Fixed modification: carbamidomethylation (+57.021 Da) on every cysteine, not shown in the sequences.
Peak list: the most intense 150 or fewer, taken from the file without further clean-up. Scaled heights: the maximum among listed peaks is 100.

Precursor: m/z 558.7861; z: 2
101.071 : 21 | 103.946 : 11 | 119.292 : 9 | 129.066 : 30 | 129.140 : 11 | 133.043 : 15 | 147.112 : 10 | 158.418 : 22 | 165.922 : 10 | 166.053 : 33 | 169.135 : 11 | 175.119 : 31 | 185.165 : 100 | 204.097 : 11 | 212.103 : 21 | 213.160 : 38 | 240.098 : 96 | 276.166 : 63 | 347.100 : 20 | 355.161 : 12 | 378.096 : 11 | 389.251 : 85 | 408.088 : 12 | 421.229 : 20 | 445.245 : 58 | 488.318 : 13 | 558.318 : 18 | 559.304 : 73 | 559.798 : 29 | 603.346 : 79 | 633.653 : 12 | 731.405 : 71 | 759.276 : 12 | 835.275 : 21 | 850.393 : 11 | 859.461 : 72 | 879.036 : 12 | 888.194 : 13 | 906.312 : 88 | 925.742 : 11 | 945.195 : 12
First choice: EQQQDVITR
Estimated confidence: near certain, 99%
Modified residues: none; Theoretical neutral mass: 1115.5571 Da; Bond coverage: 7 of 8; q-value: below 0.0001; Protein match: Formate acetyltransferase 1 (pflB, P09373); Species: Escherichia coli
Peaks accounted for:
175.119	y1
276.166	y2
389.251	y3
488.318	y4
603.346	y5
731.405	y6
859.461	y7
421.229	y7-H2O++
240.098	b2-H2O
185.165	internal VI-CO
213.160	internal VI
101.071	immonium Q

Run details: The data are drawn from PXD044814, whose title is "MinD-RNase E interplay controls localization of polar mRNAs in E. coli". Sampled organism(s): Escherichia coli. The sample: strain: chi1488 (minicell-producing); material: minicells (cell poles); extract: anti-GFP pull-down of MS2-GFP-bound RNA, on-bead tryptic digest. The peptides come from proteins digested with trypsin. The measurements were made on Q Exactive Plus. Multiply charged fragments may be listed at their singly charged m/z, since the data were charge-deconvoluted.